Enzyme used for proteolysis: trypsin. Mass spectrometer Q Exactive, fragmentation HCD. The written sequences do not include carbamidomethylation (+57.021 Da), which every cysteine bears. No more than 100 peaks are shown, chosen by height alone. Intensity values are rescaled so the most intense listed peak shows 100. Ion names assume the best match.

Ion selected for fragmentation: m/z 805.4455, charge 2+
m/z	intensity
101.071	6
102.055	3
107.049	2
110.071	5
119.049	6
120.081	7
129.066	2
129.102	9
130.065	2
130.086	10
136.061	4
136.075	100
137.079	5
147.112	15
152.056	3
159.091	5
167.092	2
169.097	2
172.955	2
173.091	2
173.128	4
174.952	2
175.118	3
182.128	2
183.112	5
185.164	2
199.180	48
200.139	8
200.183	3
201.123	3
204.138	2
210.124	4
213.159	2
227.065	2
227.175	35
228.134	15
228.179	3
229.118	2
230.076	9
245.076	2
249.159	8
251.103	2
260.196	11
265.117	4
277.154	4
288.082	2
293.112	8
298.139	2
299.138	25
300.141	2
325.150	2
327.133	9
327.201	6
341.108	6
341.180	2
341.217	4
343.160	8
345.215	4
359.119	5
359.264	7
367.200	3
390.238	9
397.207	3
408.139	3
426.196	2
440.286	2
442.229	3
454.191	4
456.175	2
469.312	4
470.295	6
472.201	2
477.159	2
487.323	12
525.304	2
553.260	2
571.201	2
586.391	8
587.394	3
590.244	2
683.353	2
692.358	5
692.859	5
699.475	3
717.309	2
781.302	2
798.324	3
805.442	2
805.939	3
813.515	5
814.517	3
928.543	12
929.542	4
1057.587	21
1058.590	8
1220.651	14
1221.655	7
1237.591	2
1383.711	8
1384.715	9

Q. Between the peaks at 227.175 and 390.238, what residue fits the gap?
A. Difference 163.063, in line with tyrosine (Y) (residue mass 163.063).

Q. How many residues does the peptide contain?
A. It has 13 residues.

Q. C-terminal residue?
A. The residue is lysine (K).

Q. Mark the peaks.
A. immonium Y = 136.08, a2 = 199.18, b2 = 227.18, int YY-CO = 299.14, y9 = 1057.59, int NL = 228.13, y1 = 147.11, y10 = 1220.65, y8 = 928.54, y4 = 487.32, y2 = 260.20, y1-NH3 = 130.09, b3 = 390.24, y11 M+1 = 1384.72, int YY = 327.13, int DN = 230.08, y1-H2O = 129.10, y5 = 586.39, y11 = 1383.71, y9 M+1 = 1058.59, int DNL = 343.16, int NL-CO = 200.14, int LY-CO = 249.16, int YE = 293.11, y10 M+1 = 1221.66, y3 = 359.26, immonium Q = 101.07, y4-NH3 = 470.30, int EDN-H2O = 341.11, int NLV = 327.20, int EDN = 359.12, immonium Y M+1 = 137.08, y11²⁺ = 692.36, y11²⁺ M+1 = 692.86, y7 = 813.52, int YE-CO = 265.12, int LVQ = 341.22, y4-H2O = 469.31, int LY = 277.15, y8 M+1 = 929.54, int YED = 408.14, a2 M+1 = 200.18, int DNLV = 442.23, prec²⁺ M+1 = 805.94, y7 M+1 = 814.52, immonium E = 102.06, y6 = 699.48, b2 M+1 = 228.18, y5 M+1 = 587.39, int EDNL = 472.20, prec²⁺ = 805.44, int YY-CO M+1 = 300.14, int YYE = 456.18, y11-H2O²⁺ = 683.35, int LV = 213.16, int LV-CO = 185.16, int YYED = 571.20, int ED-H2O = 227.07, int ED = 245.08, int LVQV = 440.29

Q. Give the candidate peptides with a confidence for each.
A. LLYYEDNLVQVIK
Probability: 0.99
Close rivals: none in contention

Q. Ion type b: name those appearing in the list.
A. b2 and b3.

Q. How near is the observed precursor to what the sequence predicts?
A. The calculated m/z is 805.4454, so the error is +0.1 ppm.